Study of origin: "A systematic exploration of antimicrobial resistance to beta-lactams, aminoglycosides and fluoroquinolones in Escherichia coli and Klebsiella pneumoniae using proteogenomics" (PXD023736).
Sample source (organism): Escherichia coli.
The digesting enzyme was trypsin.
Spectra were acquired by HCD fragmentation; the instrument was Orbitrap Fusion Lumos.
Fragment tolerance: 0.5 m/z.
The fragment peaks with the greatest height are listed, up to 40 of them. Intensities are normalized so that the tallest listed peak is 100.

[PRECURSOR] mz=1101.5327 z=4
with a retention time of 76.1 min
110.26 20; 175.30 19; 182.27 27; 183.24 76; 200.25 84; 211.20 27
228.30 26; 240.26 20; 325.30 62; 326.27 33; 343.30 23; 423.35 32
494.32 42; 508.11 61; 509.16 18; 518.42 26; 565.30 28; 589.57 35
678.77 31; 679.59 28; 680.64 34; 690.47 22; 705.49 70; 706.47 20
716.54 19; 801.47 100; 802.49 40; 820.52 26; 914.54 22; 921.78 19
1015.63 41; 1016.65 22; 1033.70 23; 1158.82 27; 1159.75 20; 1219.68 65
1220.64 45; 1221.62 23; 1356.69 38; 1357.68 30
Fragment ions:
  175.30 y1
  705.49 y6
  820.52 y7
  1033.70 y9
  1219.68 y11
  1356.69 y12
  921.78 y16 2+
  1158.82 y20 2+
  228.30 b2
  343.30 b3
  211.20 b2-NH3
  325.30 b3-H2O
  494.32 b5-NH3
  565.30 b6-NH3
  200.25 a2
  1015.63 b10-NH3 or y9-H2O
  110.26 immonium H
  706.47 y6 isotope
  1220.64 y11 isotope
  1357.68 y12 isotope
Likeliest peptide: QVDPAALTVHYVTALGTDSFSQQMLDAWHGENVDTSLTQR isolated at M+1 [likely, 75%]
Measured neutral mass: 4402.102 Da (M+1 peak)